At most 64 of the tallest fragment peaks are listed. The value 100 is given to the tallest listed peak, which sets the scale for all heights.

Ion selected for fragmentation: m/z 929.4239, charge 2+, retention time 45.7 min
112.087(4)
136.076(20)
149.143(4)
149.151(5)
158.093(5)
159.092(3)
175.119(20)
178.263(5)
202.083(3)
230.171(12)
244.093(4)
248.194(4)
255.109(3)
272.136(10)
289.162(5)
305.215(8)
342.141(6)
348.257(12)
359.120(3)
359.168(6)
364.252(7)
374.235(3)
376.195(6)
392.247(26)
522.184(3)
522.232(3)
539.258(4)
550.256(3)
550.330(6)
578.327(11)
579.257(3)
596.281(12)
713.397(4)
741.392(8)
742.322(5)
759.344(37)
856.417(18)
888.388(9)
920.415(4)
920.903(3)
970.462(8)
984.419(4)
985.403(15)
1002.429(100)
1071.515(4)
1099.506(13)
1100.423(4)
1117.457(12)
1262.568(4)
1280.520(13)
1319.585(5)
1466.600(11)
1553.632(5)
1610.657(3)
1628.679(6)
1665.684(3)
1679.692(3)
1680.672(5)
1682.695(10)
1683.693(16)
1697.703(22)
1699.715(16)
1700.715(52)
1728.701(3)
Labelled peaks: 1002.429: y(8), 759.344: y(6), 392.247: b(1), 175.119: y(1), 136.076: Imm-Y, 856.417: b(4), 985.403: y(8)-NH3, 1099.506: b(6), 1280.520: y(10), 596.281: y(5), 1117.457: y(9), 1466.600: y(11), 578.327: b(2), 272.136: y(2)-NH3, 888.388: y(7), 305.215: tag ion, 741.392: b(3), 970.462: b(5), 364.252: a(1), 359.168: y(3)-NH3, 376.195: y(3), 550.330: a(2), 289.162: y(2), 1319.585: b(8), 158.093: y(1)-NH3, 742.322: y(6)-NH3, 1071.515: a(6), 984.419: y(8)-H2O, 1100.423: y(9)-NH3, 1262.568: b(7), 539.258: y(4), 713.397: a(3), 112.087: Imm-R-NH3, 920.415: precursor-H2O++, 244.093: internal-NE, 522.184: internal-YDNE, 579.257: y(5)-NH3, 920.903: precursor-NH3++, 202.083: internal-SN, 159.092: Imm-W, 359.120: internal-DNE, 522.232: y(4)-NH3
Peptide call: [TMTpro]-SWYDNEYGYSNR, probability 0.99
Modified residues: a TMTpro tag on the N-terminus | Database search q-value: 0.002 | Observed mass: 1856.833 Da | Order taken from the database: none

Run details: Sample: Mus musculus. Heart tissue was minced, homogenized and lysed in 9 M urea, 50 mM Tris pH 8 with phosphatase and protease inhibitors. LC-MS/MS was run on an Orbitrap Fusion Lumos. Digestion protease: trypsin. Instrument and fragmentation method: Orbitrap Fusion Lumos, HCD.